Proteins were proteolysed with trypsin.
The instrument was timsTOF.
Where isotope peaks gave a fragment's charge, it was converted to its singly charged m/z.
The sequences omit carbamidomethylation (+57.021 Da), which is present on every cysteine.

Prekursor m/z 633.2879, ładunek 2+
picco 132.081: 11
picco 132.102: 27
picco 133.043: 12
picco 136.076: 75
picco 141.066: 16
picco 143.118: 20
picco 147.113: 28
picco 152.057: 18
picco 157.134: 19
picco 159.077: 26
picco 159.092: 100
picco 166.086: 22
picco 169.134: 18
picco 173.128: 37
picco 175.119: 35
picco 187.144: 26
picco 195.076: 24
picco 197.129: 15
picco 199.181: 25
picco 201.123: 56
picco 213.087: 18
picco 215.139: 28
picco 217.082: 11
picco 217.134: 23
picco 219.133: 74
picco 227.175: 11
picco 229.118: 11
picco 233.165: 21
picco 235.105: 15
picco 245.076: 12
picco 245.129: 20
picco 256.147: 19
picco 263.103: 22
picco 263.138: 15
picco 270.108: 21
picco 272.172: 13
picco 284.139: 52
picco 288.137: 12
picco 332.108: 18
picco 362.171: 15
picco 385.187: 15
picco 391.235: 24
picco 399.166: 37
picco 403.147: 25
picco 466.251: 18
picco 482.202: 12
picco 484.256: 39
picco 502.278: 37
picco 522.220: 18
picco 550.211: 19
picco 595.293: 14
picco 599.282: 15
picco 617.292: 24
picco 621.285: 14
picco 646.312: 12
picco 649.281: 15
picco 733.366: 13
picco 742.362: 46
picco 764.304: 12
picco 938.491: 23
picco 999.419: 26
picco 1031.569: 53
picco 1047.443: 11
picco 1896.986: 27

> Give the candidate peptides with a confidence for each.
ASEDFVDPWTV (prob. 0.99)

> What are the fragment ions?
* 141.066 = b2-H2O
* 159.077 = b2
* 159.092 = immonium W
* 201.123 = y2-H2O
* 219.133 = y2
* 270.108 = b3-H2O
* 332.108 = internal-SED
* 362.171 = internal-DFV
* 385.187 = internal-PWT
* 399.166 = internal-DPW
* 403.147 = b4
* 484.256 = y4-H2O
* 522.220 = a5
* 550.211 = b5
* 599.282 = y5-H2O
* 617.292 = y5
* 621.285 = a6
* 649.281 = b6
* 764.304 = b7
* 1047.443 = b9